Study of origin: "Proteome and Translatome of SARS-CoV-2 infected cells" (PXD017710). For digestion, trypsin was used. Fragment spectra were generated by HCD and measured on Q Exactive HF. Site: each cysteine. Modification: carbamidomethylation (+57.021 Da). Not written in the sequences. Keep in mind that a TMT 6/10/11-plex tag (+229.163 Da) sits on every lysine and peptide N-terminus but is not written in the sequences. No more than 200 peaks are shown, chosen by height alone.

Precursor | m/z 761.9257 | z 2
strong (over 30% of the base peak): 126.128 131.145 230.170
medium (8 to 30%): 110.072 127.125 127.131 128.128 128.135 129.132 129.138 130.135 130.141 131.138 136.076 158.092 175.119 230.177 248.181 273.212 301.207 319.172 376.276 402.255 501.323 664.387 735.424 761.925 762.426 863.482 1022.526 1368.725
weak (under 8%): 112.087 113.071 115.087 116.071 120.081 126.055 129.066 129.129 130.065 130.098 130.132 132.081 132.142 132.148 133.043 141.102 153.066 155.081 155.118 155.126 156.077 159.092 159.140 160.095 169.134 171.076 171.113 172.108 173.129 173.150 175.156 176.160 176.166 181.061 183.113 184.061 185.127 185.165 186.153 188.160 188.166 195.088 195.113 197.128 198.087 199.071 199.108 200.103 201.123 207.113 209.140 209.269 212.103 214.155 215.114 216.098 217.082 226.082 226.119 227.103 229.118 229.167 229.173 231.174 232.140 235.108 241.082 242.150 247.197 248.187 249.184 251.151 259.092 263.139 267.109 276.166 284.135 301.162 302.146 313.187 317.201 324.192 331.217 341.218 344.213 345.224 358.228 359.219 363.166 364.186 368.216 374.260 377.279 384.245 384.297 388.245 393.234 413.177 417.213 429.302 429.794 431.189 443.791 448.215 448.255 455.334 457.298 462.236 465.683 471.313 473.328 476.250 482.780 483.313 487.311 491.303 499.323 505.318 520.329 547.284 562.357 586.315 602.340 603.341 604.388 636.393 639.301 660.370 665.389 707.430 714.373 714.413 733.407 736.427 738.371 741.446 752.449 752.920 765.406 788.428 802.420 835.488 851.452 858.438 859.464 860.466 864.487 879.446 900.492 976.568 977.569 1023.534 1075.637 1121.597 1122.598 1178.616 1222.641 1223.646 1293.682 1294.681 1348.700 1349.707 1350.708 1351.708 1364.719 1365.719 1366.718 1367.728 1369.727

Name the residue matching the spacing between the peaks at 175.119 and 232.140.
The difference is 57.021, which corresponds to glycine (G), residue mass 57.021.

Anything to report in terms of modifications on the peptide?
Modifications to report: none.

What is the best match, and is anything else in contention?
ATVYAQLVESGR
Estimated probability: 99%

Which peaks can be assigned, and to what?
imm R-NH3 at 112.087 | reporter ion at 126.128 | reporter ion at 127.125 | reporter ion at 127.131 | reporter ion at 128.128 | reporter ion at 128.135 | reporter ion at 129.129 | reporter ion at 129.132 | reporter ion at 129.138 | reporter ion at 130.132 | reporter ion at 130.135 | reporter ion at 130.141 | reporter ion at 131.138 | reporter ion at 131.145 | reporter ion 13C at 132.142 | reporter ion 13C at 132.148 | imm Y at 136.076 | y1-NH3+ at 158.092 | int(AQ-CO) at 172.108 | int(TV-CO) at 173.129 | y1+ at 175.119 | int(TV-H2O) at 183.113 | int(ES-H2O) at 199.071 | int(AQ) at 200.103 | int(TV) at 201.123 | int(YA-CO) at 207.113 | int(QL-CO) at 214.155 | y2-NH3+ at 215.114 | int(ES) at 217.082 | int(VE) at 229.118 | intact tag at 230.170 | intact tag 13C at 231.174 | y2+ at 232.140 | int(YA) at 235.108 | int(QL) at 242.150 | int(VY) at 263.139 | a1+ at 273.212 | y3-H2O+ at 301.162 | b1+ at 301.207 | y3-NH3+ at 302.146 | int(AQL) at 313.187 | y3+ at 319.172 | int(QLV) at 341.218 | int(YAQ) at 363.166 | int(TVY) at 364.186 | a2+ at 374.260 | b2-H2O+ at 384.245 | b2+ at 402.255 | y4-NH3+ at 431.189 | y4+ at 448.215 | int(VYAQ) at 462.236 | a3+ at 473.328 | int(YAQL) at 476.250 | b3-H2O+ at 483.313 | b3+ at 501.323 | y5+ at 547.284 | a4+ at 636.393 | y6+ at 660.370 | b4+ at 664.387 | b4+ 13C at 665.389 | a5+ at 707.430 | b5+ at 735.424 | b5+ 13C at 736.427 | precursor-H2O++ at 752.920 | precursor++ at 761.925 | precursor++ 13C at 762.426 | y7+ at 788.428 | a6+ at 835.488 | y8+ at 859.464 | y8+ 13C at 860.466 | b6+ at 863.482 | b6+ 13C at 864.487 | b7+ at 976.568 | b7+ 13C at 977.569 | y9+ at 1022.526 | y9+ 13C at 1023.534 | b8+ at 1075.637 | y10+ at 1121.597 | y10+ 13C at 1122.598 | y11+ at 1222.641 | y11+ 13C at 1223.646